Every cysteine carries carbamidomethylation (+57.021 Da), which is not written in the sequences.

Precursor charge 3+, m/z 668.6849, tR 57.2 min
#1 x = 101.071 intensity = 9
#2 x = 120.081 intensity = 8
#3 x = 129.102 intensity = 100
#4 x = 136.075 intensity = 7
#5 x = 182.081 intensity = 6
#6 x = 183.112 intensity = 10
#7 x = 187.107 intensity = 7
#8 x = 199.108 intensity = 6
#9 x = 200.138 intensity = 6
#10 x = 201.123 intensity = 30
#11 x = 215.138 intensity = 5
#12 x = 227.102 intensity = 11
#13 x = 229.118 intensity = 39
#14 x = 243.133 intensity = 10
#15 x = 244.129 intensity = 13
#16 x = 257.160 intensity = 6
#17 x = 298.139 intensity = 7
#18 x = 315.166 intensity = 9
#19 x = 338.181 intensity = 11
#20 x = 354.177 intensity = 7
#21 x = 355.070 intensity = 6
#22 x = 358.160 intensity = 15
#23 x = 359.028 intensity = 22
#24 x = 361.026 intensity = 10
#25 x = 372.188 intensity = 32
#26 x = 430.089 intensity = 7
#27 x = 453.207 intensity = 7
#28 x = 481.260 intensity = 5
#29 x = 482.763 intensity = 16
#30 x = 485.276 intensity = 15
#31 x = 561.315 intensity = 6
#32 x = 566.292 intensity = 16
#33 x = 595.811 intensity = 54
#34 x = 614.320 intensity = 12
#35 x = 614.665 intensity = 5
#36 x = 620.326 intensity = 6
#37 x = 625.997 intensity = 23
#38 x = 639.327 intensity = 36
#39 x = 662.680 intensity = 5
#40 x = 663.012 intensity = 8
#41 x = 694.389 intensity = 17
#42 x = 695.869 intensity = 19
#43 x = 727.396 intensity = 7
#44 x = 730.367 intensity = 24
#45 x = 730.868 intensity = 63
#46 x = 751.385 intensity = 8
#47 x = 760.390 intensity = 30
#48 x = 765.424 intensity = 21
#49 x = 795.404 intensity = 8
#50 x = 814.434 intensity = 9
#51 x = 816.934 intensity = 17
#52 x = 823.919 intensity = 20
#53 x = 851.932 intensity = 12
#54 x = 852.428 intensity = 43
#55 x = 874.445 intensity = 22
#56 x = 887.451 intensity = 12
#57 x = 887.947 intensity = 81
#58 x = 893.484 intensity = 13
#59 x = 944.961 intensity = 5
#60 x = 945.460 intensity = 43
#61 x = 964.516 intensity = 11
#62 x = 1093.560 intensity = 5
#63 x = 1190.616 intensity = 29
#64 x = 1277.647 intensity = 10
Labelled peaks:
101.07 a2+
120.08 b3-H2O++
136.08 immonium Y
182.08 y1+
183.11 LS-H2O internal
199.11 PE-CO internal
200.14 AK internal
201.12 LS internal
215.14 IE-CO internal
227.10 PE internal
229.12 DI internal
243.13 IE internal
244.13 KD internal
257.16 b3+
298.14 PEA internal
315.17 AKD internal
338.18 y2+
354.18 b4-H2O+
358.16 DIE internal
372.19 b4+
453.21 y3+
482.76 y8++
485.28 b5+
566.29 y4+
595.81 y10++
614.32 b6+
626.00 y16+++
639.33 y11++
662.68 p-H2O+++
663.01 p-NH3+++
694.39 y5+
695.87 y12++
727.40 b7+
751.39 y13-H2O++
760.39 y13++
765.42 y6+
814.43 b8+
816.93 y14++
874.45 y15++
893.48 y7+
964.52 y8+
1093.56 y9+
1190.62 y10+
1277.65 y11+
Matches:
#1 GAKDIELSPEAQAKIDRY (secure, 99%)
Modified residues: none | Chemical formula: C87H142N24O30 | Error: +0.2 ppm | Explained intensity: 57% | Backbone bonds with an ion: 16 of 17

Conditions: Species of origin: Homo sapiens. Recorded for this sample: material: prefrontal cortex, sarkosyl-insoluble filament extract; clinical group: FTLD-TDP type C; extract: sarkosyl-insoluble, chymotrypsin digest; fraction: 2. Enzyme used for proteolysis: chymotrypsin. Spectra were acquired by HCD fragmentation; the instrument was Q Exactive Plus.